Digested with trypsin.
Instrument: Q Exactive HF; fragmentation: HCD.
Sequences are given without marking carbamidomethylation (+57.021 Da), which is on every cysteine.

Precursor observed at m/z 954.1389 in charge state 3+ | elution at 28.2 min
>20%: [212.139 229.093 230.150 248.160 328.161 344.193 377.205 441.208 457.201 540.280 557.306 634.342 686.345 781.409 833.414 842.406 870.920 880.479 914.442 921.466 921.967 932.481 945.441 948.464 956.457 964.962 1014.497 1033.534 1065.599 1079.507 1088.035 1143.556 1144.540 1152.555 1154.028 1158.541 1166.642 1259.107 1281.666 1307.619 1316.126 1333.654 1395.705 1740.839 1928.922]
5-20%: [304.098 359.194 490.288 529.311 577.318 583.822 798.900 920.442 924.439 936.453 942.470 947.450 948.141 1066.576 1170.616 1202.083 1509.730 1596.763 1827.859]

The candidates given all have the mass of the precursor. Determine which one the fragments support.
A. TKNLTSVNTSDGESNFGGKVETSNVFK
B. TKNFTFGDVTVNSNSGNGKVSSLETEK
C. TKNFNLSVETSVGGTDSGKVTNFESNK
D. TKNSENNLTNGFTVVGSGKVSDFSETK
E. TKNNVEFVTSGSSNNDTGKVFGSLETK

Option E. b and y ions with a match: 4 for A, 5 for B, 7 for C, 6 for D and 35 for E.

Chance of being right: 99%
Peaks accounted for:
* 212.139 = b2-H2O
* 229.093 = int NN
* 230.150 = b2
* 248.160 = y2
* 328.161 = int NNV
* 344.193 = b3
* 359.194 = y3-H2O
* 377.205 = y3
* 441.208 = b4-NH3
* 457.201 = int NNVE
* 490.288 = y4
* 529.311 = a5
* 540.280 = b5-NH3
* 557.306 = b5
* 577.318 = y5
* 583.822 = y11^2
* 634.342 = y6
* 686.345 = b6
* 781.409 = y7
* 798.900 = y15^2
* 833.414 = b7
* 842.406 = y16^2
* 870.920 = y17^2
* 880.479 = y8
* 914.442 = y18^2
* 932.481 = b8
* 948.141 = precursor-H2O^3
* 948.464 = precursor-NH3^3
* 956.457 = y19-NH3^2
* 964.962 = y19^2
* 1014.497 = y20^2
* 1033.534 = b9
* 1065.599 = y10
* 1079.507 = y21-NH3^2
* 1088.035 = y21^2
* 1143.556 = y22-H2O^2
* 1152.555 = y22^2
* 1166.642 = y11
* 1202.083 = y23^2
* 1259.107 = y24^2
* 1281.666 = y12
* 1307.619 = y25-NH3^2
* 1316.126 = y25^2
* 1333.654 = b13-H2O
* 1395.705 = y13
* 1509.730 = y14
* 1596.763 = y15
* 1740.839 = y17
* 1827.859 = y18
* 1928.922 = y19